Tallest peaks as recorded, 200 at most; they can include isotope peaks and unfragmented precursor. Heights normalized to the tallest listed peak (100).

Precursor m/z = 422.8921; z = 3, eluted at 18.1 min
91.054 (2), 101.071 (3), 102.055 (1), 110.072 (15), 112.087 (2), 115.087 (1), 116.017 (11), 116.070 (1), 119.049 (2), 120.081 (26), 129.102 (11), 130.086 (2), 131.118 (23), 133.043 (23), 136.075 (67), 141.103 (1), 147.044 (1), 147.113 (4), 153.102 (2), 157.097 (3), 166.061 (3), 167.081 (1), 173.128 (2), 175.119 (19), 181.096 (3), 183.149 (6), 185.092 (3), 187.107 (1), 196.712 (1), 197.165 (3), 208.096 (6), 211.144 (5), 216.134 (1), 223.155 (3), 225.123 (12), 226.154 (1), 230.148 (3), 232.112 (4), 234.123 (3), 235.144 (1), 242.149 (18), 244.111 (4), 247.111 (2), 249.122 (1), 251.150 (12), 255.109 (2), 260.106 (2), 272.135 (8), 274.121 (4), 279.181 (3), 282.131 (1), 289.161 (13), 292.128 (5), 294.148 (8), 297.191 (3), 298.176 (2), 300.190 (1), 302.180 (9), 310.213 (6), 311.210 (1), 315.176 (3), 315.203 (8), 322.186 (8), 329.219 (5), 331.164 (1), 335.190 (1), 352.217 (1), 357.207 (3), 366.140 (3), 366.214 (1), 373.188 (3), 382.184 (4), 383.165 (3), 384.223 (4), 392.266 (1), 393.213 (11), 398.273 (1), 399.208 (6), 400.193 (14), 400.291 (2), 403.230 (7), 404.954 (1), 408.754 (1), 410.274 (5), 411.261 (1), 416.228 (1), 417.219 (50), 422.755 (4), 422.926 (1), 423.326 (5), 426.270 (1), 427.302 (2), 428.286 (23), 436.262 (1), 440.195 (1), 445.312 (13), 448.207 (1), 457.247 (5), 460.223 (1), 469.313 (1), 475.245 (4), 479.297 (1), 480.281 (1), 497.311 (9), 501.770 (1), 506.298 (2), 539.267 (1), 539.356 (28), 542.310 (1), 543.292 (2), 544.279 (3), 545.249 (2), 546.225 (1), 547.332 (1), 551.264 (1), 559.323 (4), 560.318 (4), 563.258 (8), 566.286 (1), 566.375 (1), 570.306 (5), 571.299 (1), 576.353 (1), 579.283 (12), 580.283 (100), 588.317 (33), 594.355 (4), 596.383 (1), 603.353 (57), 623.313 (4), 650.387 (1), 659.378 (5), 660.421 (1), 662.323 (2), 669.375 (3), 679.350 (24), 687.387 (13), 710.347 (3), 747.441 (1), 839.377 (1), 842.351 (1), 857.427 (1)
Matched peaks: 101.071 imm(Q), 112.087 imm(R-NH3), 133.043 imm(C(cam)), 136.075 imm(Y), 175.119 y1, 187.107 int SV, 216.134 b2, 232.112 int C(+57.02)V-CO, 260.106 int C(+57.02)V, 272.135 y2-NH3, 274.121 int LC(+57.02), 282.131 y4-NH3 2+, 289.161 y2, 292.128 int YQ, 297.191 b3-H2O, 298.176 b3-NH3, 300.190 int SVL, 315.203 b3, 335.190 b6-H2O 2+, 373.188 int VLC(+57.02), 399.208 y3-H2O, 400.193 y3-NH3, 400.291 a4, 410.274 b4-H2O, 411.261 b4-NH3, 417.219 y3, 428.286 b4, 460.223 int SVLC(+57.02), 560.318 a5, 563.258 y4-NH3, 570.306 b5-H2O, 580.283 y4, 588.317 b5, 662.323 y5-NH3, 669.375 b6-H2O, 679.350 y5, 687.387 b6, 839.377 y6
Shortlist:
1. KSVLC(+57.02)VYQNR	99%
Modified residues: carbamidomethylation on C5
Monoisotopic mass: 1265.6550 Da
Error: -0.4 ppm
Matched intensity: 49%
Bonds covered: 8 of 9
Source protein: Oxidoreductase (SMACR_07984, A0A8S8ZMN3)
Residues: 120-129
Species: Sordaria macrospora
Order not shown by the fragments: K1-S2

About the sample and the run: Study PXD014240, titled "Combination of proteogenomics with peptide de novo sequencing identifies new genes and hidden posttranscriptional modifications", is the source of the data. Sample organism: Sordaria macrospora. Experimental condition: strain: R19027 (wild type); genotype: wild type; genome: PRJNA391581; material: mycelium; time: 7 days; medium: BMM liquid medium; method: trypsin digestion, pH 8. Proteins were proteolysed with trypsin.